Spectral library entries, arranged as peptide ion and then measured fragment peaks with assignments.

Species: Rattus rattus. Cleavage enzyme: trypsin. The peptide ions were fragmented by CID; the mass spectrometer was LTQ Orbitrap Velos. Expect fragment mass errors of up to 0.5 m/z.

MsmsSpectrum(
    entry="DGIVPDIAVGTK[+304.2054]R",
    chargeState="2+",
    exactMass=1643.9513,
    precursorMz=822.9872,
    ions=[(258.2, 15, "a3"), (272.3, 5), (286.2, 72, "b3"), (287.2, 9), (326.2, 10), (385.4, 9, "b4"), (397.3, 9), (418.4, 5), (496.4, 5), (525.0, 29, "y7 2+"), (607.5, 5, "y2"), (631.1, 90, "y9 2+"), (632.0, 12), (680.7, 19, "y10 2+"), (681.5, 4), (708.6, 5, "y3"), (744.6, 7), (748.6, 5, "y4-NH3"), (765.7, 100, "y4"), (766.6, 26, "y4 isotope"), (793.0, 5), (825.1, 11), (864.7, 27, "y5"), (865.7, 9, "y5 isotope"), (935.7, 50, "y6"), (936.7, 18, "y6 isotope"), (956.6, 11), (957.7, 4), (1042.7, 5), (1048.8, 17, "y7"), (1049.8, 7, "y7 isotope"), (1163.8, 5, "y8"), (1242.9, 4, "y9-H2O"), (1260.0, 4), (1260.8, 100, "y9"), (1261.8, 61, "y9 isotope"), (1262.8, 16), (1340.8, 12), (1341.8, 8), (1426.9, 6)]
)
Confidence: 90%